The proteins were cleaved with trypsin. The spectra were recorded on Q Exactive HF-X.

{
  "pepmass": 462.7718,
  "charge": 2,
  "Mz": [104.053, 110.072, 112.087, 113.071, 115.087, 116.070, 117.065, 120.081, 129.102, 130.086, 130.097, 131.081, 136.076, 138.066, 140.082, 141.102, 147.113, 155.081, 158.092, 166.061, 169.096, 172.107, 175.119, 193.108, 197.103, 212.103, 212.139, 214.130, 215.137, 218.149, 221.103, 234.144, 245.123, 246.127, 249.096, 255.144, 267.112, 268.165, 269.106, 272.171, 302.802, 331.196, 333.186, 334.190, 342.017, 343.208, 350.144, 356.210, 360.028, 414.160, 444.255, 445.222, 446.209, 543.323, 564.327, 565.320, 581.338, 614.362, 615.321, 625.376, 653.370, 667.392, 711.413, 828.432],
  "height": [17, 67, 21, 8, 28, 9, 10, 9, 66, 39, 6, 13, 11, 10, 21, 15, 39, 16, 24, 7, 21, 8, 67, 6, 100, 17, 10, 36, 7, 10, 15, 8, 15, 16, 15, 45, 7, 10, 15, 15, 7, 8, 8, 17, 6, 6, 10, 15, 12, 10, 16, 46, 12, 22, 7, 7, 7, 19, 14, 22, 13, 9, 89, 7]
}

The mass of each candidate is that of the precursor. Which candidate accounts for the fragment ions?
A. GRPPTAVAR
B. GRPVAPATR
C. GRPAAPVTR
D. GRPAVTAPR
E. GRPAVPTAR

Best fit: D

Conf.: confident
Peak labels:
mz,ion
197.103,b2-NH3
711.413,y7
175.119,y1
255.144,y2-NH3
214.130,b2
158.092,y1-NH3
543.323,y5
625.376,a7
112.087,Imm-R-NH3
614.362,y6
444.255,y4
356.210,y7(2+)
272.171,y2
653.370,b7
268.165,int PAV
564.327,b6-H2O
343.208,y3